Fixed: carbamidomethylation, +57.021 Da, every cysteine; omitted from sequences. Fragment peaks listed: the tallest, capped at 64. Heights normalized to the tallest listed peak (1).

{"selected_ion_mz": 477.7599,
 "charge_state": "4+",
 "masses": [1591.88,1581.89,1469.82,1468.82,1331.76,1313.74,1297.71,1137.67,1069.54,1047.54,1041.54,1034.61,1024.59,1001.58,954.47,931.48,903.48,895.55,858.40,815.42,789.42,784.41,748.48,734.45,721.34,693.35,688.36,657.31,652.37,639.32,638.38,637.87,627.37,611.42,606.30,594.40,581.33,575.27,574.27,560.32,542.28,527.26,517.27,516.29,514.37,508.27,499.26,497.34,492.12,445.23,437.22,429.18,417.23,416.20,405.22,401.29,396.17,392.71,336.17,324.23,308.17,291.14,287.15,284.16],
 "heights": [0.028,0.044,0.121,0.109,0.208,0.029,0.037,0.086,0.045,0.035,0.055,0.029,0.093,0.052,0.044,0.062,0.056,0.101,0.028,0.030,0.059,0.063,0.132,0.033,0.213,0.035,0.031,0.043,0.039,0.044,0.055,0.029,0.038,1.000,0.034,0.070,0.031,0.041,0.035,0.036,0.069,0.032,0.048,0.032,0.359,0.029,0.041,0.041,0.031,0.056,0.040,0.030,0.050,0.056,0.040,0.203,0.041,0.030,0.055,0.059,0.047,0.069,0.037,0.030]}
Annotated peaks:
401.29 y3 +LIR
514.37 y4 +L
611.42 y5 +P
748.48 y6 +H
895.55 y7 +F
1024.59 y8 +E
1137.67 y9 +I
637.87 y10++ +H
1331.76 y11 +G
1468.82 y12 +H
1581.89 y13 +I
560.32 y14+++ +P
497.34 y4-NH3
594.40 y5-NH3
1313.74 y11-H2O
324.23 PLL internal
405.22 PIHG internal
437.22 GHIE internal
445.23 IHGH internal
527.26 HIEF internal
542.28 PIHGH internal
1469.82 y12 isotope
ID: NDPIHGHIEFHPLLIR - 0.99
Calculated monoisotopic mass: 1907.0166 Da
Bond coverage: 12 of 15
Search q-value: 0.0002
From protein: Deoxynucleoside triphosphate triphosphohydrolase SAMHD1 (Samhd1, Q60710)
Taxon: Mus musculus
Specificity: one end was not made by the enzyme
Residues whose order the peaks leave open: N1-D2, L14-R16

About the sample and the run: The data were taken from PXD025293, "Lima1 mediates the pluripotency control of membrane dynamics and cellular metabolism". Sample organism: Mus musculus. Experimental condition: treatment: proximity-dependent biotinylation of Lima1 interactors; extract: anti-biotin antibody enrichment of biotinylated peptides. The proteins underwent trypsin digestion. The instrument in this experiment was timsTOF Pro. Fragment peaks have been charge-reduced to 1+ wherever their charge could be determined.